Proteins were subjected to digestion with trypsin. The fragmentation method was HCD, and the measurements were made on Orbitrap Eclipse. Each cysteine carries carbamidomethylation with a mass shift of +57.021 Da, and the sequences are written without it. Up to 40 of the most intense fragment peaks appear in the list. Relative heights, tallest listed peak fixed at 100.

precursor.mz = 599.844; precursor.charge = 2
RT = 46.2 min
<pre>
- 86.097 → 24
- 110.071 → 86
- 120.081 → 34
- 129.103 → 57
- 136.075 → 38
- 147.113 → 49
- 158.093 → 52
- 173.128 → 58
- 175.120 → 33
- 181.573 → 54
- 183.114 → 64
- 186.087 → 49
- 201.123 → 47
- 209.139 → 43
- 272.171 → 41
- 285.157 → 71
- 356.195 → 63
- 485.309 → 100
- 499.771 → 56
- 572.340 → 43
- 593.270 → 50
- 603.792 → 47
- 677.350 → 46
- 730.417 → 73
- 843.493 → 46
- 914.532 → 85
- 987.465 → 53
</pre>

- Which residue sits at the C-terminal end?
  That is lysine (K).

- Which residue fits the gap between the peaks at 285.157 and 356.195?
  Difference 71.038, in line with alanine (A) (residue mass 71.037).

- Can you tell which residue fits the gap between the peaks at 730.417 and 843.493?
  A difference of 113.076 is observed; it matches leucine or isoleucine (L/I), residue mass 113.084.

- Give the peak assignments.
  147.11 y1 | 485.31 y4 | 572.34 y5 | 730.42 y7 | 843.49 y8 | 914.53 y9 | 186.09 b2 | 285.16 b3 | 356.20 b4 | 129.10 y1-18 | 158.09 a2 | 173.13 LS-28 internal | 183.11 LS-18 internal | 201.12 LS internal | 86.10 L/I immonium

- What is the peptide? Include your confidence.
  NAVALSASPQLK
Probability: 99%

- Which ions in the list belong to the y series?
  y1, y4, y5, y7, y8 and y9.

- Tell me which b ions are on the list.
  b2, b3 and b4.